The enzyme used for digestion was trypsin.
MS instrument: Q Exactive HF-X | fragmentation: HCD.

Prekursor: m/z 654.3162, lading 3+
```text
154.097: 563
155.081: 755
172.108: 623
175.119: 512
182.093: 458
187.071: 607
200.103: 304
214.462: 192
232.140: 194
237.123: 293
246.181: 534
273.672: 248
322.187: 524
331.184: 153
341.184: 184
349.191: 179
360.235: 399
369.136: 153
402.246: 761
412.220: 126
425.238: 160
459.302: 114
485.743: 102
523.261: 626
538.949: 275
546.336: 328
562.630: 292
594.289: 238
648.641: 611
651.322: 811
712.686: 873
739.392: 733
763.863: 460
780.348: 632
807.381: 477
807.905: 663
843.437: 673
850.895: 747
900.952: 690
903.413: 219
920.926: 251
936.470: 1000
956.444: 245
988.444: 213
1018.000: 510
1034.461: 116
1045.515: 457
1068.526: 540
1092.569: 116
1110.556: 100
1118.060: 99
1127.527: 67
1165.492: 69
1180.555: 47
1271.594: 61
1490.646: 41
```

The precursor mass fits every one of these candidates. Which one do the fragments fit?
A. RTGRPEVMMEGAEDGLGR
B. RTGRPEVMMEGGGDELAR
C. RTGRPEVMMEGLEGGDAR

A, i.e. RTGRPEVMMEGAEDGLGR. Totals of matched b and y ions: 10 for A, 7 for B and 7 for C.

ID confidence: 0.99
Peak identities:
y1+	175.12
y2+	232.14
y4+	402.25
y9+	903.41
y10+	1034.46
y11+	1165.49
y14+	1490.65
b6++	349.19
b10++	594.29
b14++	780.35
prec-NH3+++	648.64